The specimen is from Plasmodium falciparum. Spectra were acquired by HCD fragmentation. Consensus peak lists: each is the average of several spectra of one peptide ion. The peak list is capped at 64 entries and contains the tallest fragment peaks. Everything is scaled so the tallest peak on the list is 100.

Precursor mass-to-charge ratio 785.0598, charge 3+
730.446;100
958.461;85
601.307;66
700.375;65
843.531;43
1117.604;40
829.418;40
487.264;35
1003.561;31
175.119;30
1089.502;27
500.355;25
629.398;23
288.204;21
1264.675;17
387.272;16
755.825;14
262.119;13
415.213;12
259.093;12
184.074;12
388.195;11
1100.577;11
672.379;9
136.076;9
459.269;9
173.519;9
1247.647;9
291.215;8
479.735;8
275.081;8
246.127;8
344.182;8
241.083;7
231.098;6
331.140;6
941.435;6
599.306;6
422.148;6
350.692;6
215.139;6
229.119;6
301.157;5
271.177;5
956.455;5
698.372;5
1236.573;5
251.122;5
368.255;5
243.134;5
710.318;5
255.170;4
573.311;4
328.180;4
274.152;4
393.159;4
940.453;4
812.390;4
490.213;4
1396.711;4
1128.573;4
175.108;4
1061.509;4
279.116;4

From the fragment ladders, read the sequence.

The precursor sits at m/z 785.0598 with charge 3+, so the neutral mass is 2352.158 Da.

Start at 19.018 (water plus a proton) and follow the y series from the C-terminus:
y1 175.119: +156.101 = R
y2 288.204: +113.085 = L/I
y3 387.272: +99.068 = V
y4 500.355: +113.083 = L/I
y5 629.398: +129.043 = E
y6 730.446: +101.048 = T
y7 843.531: +113.085 = L/I
y? 1003.561: +160.030 = a gap consistent with C + G
y? 1117.604: +114.043 = N
y? 1264.675: +147.071 = F
Step from the last y ion to MH+: 1088.49 = a gap of unknown composition

b ions in order from the N-terminus, measured from a proton (1.007):
b1 274.152: +273.145 = E with the terminal +144.10
b2 388.195: +114.043 = N
b3 487.264: +99.069 = V
b4 601.307: +114.043 = N
b5 700.375: +99.068 = V
b6 829.418: +129.043 = E
b7 958.461: +129.043 = E
b8 1089.502: +131.041 = M
b9 1236.573: +147.071 = F

The steps fix [iTRAQ4plex]-ENVNVEEMFN<gap 160.030>LTELVLR, where a mass stands for residues that they leave open. Each L may be isoleucine.

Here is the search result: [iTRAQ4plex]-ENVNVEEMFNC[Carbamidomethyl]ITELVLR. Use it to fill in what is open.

Gap 160.030 -> C[Carbamidomethyl] (160.031)
Calculated mass 2352.158 Da; observed 2352.158 Da.

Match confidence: high, 99%
Ions assigned: 175.119 [y1], 215.139 [internal-IT], 229.119 [internal-VE], 231.098 [internal-TE], 241.083 [internal-EE-H2O], 243.134 [internal-EL], 251.122 [internal-MF-CO], 259.093 [internal-EE], 262.119 [internal-FN], 271.177 [y2-NH3], 274.152 [b1], 275.081 [internal-NC[Carbamidomethyl]], 279.116 [internal-MF], 288.204 [y2], 344.182 [internal-ITE], 387.272 [y3], 388.195 [b2], 393.159 [internal-MFN], 422.148 [internal-FNC[Carbamidomethyl]], 459.269 [a3], 487.264 [b3], 500.355 [y4], 573.311 [a4], 601.307 [b4], 629.398 [y5], 672.379 [a5], 700.375 [b5], 730.446 [y6], 812.390 [b6-NH3], 829.418 [b6], 843.531 [y7], 940.453 [b7-H2O], 941.435 [b7-NH3], 958.461 [b7], 1003.561 [y8], 1061.509 [a8], 1089.502 [b8], 1100.577 [y9-NH3], 1117.604 [y9], 1236.573 [b9], 1247.647 [y10-NH3], 1264.675 [y10]